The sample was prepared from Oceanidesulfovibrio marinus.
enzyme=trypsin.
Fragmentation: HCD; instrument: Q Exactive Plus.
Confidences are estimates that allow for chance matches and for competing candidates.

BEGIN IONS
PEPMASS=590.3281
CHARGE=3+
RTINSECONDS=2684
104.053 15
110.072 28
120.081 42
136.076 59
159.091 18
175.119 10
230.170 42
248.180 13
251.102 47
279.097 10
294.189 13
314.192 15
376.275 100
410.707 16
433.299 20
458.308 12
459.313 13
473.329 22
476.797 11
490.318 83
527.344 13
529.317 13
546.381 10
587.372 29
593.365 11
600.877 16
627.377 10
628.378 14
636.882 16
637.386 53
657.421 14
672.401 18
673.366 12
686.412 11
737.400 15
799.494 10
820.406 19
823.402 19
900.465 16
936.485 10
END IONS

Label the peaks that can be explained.
m/z 376.28: y1 +K[TMT6plex]
m/z 433.30: y2 +G
m/z 490.32: y3 +G
m/z 637.39: y4 +F
m/z 529.32: b3 +[TMT6plex]-DAI
m/z 673.37: b5 +SG
m/z 820.41: b6 +M[Oxidation]
m/z 104.05: M immonium
m/z 120.08: F immonium
m/z 230.17: whole tag

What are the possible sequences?
[TMT6plex]-DAISGM[Oxidation]VGGVFGGK[TMT6plex]
How sure: 99%

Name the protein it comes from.
Uncharacterized protein (E8L03_08695, A0ABX6NEG8), residues 333 to 346; the same sequence is also encoded elsewhere (other genes: 1).

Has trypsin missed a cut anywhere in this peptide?
Count: 0.

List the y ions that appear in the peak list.
y1, y2, y3 and y4.